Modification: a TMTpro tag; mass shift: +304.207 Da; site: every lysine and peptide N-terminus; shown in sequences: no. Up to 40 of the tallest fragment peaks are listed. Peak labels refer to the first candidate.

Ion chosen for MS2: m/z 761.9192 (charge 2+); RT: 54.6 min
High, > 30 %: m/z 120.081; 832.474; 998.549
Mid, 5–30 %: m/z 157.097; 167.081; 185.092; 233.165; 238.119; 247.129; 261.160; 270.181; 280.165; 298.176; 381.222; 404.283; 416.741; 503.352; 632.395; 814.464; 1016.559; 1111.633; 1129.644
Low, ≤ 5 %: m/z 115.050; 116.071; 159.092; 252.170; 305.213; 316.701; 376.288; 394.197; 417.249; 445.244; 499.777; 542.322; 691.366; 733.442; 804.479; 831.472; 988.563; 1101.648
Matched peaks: immonium F (120.081), internal PS-28 (157.097), internal PS-18 (167.081), internal PS (185.092), internal IF-28 (233.165), y2 (247.129), internal IF (261.160), internal PSI-18 (280.165), internal PSI (298.176), cleaved tag (305.213), a1 (376.288), y3 (394.197), b1 (404.283), internal PSIF (445.244), b2 (503.352), b3 (632.395), y6 (691.366), a5 (804.479), b5-18 (814.464), b5 (832.474), a7 (988.563), b7-18 (998.549), b7 (1016.559), a8 (1101.648), b8-18 (1111.633), b8 (1129.644)
Assignment: VVEEAPSIFLD (prob. 99%)
Modified residues: only the fixed ones | Formula: C64[13C]7H112N12[15N]2O22 | Calculated monoisotopic mass: 1521.8251 Da | Error: -0.8 ppm | Cleavages seen: 7 of 10 | Species: Mus musculus | Observed mass: 1521.824 Da | Order not shown by the fragments: E4-A5, P6-S7, L10-D11

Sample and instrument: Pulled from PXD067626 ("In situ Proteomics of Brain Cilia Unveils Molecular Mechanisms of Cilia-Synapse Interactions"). Material from Mus musculus was analysed. Experimental condition: extract: streptavidin-enriched biotinylated proteins; fraction: fraction 2. The sample was digested using trypsin. Fragmentation was done with HCD.